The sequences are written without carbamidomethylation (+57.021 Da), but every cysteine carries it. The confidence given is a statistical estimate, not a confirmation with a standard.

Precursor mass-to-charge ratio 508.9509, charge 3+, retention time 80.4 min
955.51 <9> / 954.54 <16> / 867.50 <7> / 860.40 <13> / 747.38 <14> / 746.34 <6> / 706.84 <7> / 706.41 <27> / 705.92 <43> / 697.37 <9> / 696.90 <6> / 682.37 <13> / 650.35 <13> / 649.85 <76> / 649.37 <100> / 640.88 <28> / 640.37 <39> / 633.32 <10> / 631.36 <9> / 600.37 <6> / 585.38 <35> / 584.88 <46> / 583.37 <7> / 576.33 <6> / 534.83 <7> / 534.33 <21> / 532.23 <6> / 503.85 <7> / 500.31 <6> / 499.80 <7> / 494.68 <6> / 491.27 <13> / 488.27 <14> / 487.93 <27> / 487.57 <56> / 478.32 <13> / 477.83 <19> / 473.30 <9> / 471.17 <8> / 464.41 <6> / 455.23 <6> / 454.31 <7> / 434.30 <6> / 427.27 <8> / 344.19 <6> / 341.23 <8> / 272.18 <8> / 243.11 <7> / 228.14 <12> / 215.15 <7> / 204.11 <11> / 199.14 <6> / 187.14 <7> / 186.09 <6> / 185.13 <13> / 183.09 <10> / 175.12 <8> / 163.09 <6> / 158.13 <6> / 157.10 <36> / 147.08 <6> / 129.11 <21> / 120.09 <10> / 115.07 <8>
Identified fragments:
  147.08 y1
  204.11 y2
  341.23 y3
  454.31 y4
  583.37 y5
  682.37 y6
  867.50 y8
  434.30 y8 2+
  954.54 y9
  477.83 y9 2+
  534.33 y10 2+
  584.88 y11 2+
  649.37 y12 2+
  705.92 y13 2+
  471.17 y13 3+
  115.07 b1
  228.14 b2
  129.11 y1-H2O
  187.14 y2-NH3
  696.90 y13-H2O 2+
  640.37 b6-H2O or y12-H2O 2+
  955.51 y9 iso1
Likeliest peptide: [Carbamyl]-AIETLSGKVELHGK
Match probability: 85%
Modifications: carbamylation on the N-terminus
Error: +0.1 ppm
Share of listed intensity explained: 42%
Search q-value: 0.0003
Protein: Insulin-like growth factor 2 mRNA-binding protein 2 (IGF2BP2, Q9Y6M1)
Protein positions: 54-67
Species: Homo sapiens
Precursor neutral mass: 1523.831 Da
Order not fixed by the main ion series: G7-K8

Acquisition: Source species: Homo sapiens. Proteolytic enzyme: trypsin. The mass spectrometer used was Orbitrap Fusion Lumos, with HCD as the fragmentation method. Expect fragment mass errors of up to 0.5 m/z.